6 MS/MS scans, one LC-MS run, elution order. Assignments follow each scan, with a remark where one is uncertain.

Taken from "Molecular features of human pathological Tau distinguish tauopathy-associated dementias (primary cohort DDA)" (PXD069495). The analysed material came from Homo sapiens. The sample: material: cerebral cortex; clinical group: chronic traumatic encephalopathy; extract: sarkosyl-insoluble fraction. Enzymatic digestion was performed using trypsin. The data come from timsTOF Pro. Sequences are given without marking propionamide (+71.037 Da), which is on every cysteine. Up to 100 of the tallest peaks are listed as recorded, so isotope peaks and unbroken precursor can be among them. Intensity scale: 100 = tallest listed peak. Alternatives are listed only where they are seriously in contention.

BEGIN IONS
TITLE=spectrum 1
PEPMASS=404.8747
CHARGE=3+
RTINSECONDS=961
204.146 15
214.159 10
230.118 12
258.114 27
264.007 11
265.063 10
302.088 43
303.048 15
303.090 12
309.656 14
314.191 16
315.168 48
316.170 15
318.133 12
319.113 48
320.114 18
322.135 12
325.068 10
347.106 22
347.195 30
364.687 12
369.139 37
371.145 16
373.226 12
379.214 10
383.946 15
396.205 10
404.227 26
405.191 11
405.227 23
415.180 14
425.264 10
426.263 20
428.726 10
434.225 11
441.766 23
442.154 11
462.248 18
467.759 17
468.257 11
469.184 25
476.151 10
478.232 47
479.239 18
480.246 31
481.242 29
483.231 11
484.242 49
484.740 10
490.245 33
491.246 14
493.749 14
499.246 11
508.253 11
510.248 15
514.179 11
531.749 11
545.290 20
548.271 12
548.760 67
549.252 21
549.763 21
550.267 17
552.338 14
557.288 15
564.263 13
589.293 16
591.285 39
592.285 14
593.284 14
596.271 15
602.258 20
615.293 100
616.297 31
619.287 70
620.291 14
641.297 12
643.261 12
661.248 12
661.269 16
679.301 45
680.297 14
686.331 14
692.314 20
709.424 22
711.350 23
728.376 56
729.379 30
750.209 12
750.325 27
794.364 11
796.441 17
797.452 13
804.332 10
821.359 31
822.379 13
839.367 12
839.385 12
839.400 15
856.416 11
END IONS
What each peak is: 347.195 [y3] | 364.687 [y6++] | 428.726 [y7++] | 469.184 [int(HMAE)] | 478.232 [y4] | 479.239 [y4 13C] | 484.242 [y8-H2O++] | 484.740 [y8-H2O++ 13C] | 508.253 [int(EQLH)] | 510.248 [int(QLHM)] | 548.271 [y9-H2O++] | 548.760 [y9-NH3++] | 615.293 [y5] | 616.297 [y5 13C] | 711.350 [y6-NH3] | 728.376 [y6] | 729.379 [y6 13C] | 839.400 [y7-NH3]
Proposed peptides:
* VQEQLHMAEK - almost certain
Mods: none | Error: +4.5 ppm | Protein: Leucine zipper transcription factor-like protein 1 (LZTFL1, Q9NQ48)

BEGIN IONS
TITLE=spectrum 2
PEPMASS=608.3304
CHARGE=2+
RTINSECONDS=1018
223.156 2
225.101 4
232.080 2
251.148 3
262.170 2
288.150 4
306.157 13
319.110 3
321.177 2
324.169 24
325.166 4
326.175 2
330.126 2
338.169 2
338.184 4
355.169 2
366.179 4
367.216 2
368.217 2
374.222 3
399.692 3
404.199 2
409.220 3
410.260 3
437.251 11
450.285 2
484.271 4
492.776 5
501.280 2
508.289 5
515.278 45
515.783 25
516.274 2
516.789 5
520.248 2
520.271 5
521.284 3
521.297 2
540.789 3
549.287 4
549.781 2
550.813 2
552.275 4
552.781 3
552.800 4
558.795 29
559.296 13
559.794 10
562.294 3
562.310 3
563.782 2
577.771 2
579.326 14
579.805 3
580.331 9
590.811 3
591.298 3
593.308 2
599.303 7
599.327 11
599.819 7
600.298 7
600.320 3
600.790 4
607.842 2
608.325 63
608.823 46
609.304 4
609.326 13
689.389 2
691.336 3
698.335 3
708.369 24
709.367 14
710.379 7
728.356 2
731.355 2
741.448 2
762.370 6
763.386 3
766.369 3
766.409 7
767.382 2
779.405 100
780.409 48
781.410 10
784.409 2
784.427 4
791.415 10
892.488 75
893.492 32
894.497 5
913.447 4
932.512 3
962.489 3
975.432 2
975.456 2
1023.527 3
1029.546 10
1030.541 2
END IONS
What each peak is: 306.157 [b3-H2O] | 324.169 [b3] | 338.184 [int(SHL)] | 437.251 [b4] | 515.278 [y8++] | 515.783 [y8++ 13C] | 549.781 [y9-H2O++] | 558.795 [y9++] | 559.296 [y9++ 13C] | 559.794 [y9++ 13C2] | 599.327 [prec-H2O++] | 599.819 [prec-NH3++] | 600.320 [prec-NH3++ 13C] | 608.325 [prec++] | 608.823 [prec++ 13C] | 609.326 [prec++ 13C2] | 762.370 [y6-NH3] | 779.405 [y6] | 780.409 [y6 13C] | 781.410 [y6 13C2] | 892.488 [y7] | 893.492 [y7 13C] | 894.497 [y7 13C2] | 913.447 [b8] | 1029.546 [y8] | 1030.541 [y8 13C]
Proposed peptides:
* VSHLESM(+15.99)LRK - highly likely
Mods: oxidation on M7 | Error: +1.7 ppm | Protein: Signal-induced proliferation-associated protein 1 (SIPA1, Q96FS4)

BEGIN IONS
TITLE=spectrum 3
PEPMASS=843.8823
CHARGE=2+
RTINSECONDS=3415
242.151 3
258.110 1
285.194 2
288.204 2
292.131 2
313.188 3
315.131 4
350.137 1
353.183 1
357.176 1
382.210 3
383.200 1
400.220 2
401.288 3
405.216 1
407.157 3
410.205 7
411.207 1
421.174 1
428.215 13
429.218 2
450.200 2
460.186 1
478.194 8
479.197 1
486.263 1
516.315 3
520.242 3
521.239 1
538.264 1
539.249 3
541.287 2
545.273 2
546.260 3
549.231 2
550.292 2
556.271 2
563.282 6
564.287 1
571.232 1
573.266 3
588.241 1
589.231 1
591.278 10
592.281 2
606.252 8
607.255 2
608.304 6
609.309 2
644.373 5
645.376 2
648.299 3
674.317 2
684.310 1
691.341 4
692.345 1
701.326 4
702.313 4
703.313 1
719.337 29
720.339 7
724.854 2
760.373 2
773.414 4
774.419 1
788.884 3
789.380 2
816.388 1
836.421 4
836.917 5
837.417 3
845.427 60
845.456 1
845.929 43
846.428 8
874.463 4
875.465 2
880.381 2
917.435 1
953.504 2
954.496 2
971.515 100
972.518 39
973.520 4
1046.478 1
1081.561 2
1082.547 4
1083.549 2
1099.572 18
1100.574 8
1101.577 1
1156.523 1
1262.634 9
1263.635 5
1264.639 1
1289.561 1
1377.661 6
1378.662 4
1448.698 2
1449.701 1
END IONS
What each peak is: 460.186 [b4] | 880.381 [y7] | 1156.523 [y9]
Proposed peptides:
* EVCGAYLSTDWSER - about even

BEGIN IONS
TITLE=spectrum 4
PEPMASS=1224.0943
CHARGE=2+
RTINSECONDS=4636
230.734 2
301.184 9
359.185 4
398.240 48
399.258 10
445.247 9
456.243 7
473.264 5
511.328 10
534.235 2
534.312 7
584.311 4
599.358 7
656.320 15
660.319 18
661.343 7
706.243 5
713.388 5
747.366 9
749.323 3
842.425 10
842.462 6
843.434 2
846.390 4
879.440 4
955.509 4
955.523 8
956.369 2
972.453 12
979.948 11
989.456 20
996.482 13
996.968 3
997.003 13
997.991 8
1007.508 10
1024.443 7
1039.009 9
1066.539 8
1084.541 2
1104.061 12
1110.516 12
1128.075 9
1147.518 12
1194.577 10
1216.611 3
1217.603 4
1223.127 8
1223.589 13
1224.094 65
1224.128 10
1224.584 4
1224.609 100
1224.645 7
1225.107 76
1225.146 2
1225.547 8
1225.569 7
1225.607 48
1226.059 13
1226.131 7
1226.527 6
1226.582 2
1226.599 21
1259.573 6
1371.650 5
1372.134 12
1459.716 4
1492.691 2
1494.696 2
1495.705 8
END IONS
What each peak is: 301.184 [y3] | 398.240 [y4] | 456.243 [b4] | 511.328 [y5] | 584.311 [b5] | 713.388 [y7] | 747.366 [b6] | 842.425 [y8] | 843.434 [y8 13C] | 955.509 [y9] | 972.453 [b8-NH3] | 989.456 [b8] | 996.482 [y18++] | 1066.539 [y10-H2O] | 1084.541 [y10] | 1224.094 [prec++] | 1259.573 [b11-NH3] | 1492.691 [b13]
Proposed peptides:
* NELVQYNQSSLSEIEDSLPPGK - almost certain
Mods: none | Error: -5.0 ppm | Protein: Intermembrane lipid transfer protein VPS13A (VPS13A, Q96RL7)

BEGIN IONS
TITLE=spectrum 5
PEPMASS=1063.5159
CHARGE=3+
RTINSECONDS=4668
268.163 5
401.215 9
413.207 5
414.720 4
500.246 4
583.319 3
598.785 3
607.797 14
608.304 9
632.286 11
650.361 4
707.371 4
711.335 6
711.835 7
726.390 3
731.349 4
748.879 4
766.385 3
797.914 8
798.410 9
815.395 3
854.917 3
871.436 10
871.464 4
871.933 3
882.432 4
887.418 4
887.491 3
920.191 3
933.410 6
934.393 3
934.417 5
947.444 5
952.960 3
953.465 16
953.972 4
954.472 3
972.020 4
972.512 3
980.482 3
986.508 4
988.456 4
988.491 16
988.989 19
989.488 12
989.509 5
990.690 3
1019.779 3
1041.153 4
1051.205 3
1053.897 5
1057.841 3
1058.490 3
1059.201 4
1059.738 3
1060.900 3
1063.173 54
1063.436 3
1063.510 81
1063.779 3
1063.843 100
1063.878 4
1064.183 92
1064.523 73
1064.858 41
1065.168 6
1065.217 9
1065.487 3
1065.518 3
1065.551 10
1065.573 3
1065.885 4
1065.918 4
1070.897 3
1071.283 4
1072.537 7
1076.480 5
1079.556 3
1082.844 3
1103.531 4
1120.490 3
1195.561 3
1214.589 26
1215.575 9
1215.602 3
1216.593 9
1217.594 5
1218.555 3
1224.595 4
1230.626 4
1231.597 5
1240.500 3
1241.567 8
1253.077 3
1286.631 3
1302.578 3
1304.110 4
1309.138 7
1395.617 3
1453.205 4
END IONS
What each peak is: 413.207 [y8++] | 711.335 [y14++] | 711.835 [y14++ 13C] | 882.432 [y9] | 1103.531 [y23++] | 1195.561 [y12] | 1215.575 [y26-NH3++]
Proposed peptides:
* GQVSWALGALSSGGPGTQLPEGQQGPPAGCPGR - highly likely
Mods: only the fixed ones | Error: -6.6 ppm | Protein: Kinesin-like protein KIFC2 (KIFC2, Q96AC6)

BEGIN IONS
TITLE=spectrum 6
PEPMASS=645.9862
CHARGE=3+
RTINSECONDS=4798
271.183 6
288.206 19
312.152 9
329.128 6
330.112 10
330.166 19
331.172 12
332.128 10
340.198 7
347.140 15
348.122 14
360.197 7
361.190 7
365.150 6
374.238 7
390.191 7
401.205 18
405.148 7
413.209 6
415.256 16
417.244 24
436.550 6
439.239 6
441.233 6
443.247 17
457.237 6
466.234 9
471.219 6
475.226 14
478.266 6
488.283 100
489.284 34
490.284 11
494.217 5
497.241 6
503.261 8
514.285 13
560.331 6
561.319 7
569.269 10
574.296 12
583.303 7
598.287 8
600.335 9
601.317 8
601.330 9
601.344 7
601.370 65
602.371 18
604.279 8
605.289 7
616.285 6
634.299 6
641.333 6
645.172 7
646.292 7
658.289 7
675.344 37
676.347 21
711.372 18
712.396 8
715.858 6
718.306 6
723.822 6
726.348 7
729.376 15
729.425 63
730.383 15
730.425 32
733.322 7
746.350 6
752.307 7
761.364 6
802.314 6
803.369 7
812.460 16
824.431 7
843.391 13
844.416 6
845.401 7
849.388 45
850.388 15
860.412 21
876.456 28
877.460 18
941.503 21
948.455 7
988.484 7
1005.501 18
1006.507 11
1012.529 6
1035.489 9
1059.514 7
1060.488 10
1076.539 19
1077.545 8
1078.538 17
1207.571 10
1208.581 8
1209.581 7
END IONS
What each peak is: 288.206 [y2] | 312.152 [b3-H2O] | 329.128 [int(SQM-H2O)] | 330.112 [int(AEM(+15.99)-H2O)] | 330.166 [b3] | 332.128 [int(MAE)] | 347.140 [int(SQM)] | 348.122 [int(AEM(+15.99))] | 401.205 [int(TDLA)] | 415.256 [a4] | 417.244 [y3] | 443.247 [b4] | 488.283 [y4] | 489.284 [y4 13C] | 490.284 [y4 13C2] | 503.261 [y8++] | 514.285 [b5] | 583.303 [b6-H2O] | 601.317 [b6] | 601.370 [y5] | 602.371 [y5 13C] | 711.372 [b7-H2O] | 712.396 [y6-NH3] | 729.376 [b7] | 729.425 [y6] | 730.425 [y6 13C] | 812.460 [y7-CH4SO] | 843.391 [b8-NH3] | 860.412 [b8] | 876.456 [y7] | 877.460 [y7 13C] | 941.503 [y8-CH4SO] | 988.484 [y8-NH3] | 1005.501 [y8] | 1006.507 [y8 13C] | 1059.514 [y9-NH3] | 1060.488 [b10] | 1076.539 [y9] | 1077.545 [y9 13C] | 1207.571 [y10] | 1208.581 [y10 13C] | 1209.581 [y10 13C2]
Proposed peptides:
* LTDLASQMAEM(+15.99)QLAELR - almost certain
Mods: oxidation on M11 | Error: -3.8 ppm | Protein: SPATS2-like protein (SPATS2L, Q9NUQ6)
Probable co-eluting peptide: FSPDLWGVSVCTVDGQR/3 at m/z 646.31, with 360.197 [y3] | 475.226 [y4] | 574.296 [y5] | 675.344 [y6] | 746.350 [b6] | 803.369 [b7] | 849.388 [y7] | 948.455 [y8] | 1035.489 [y9]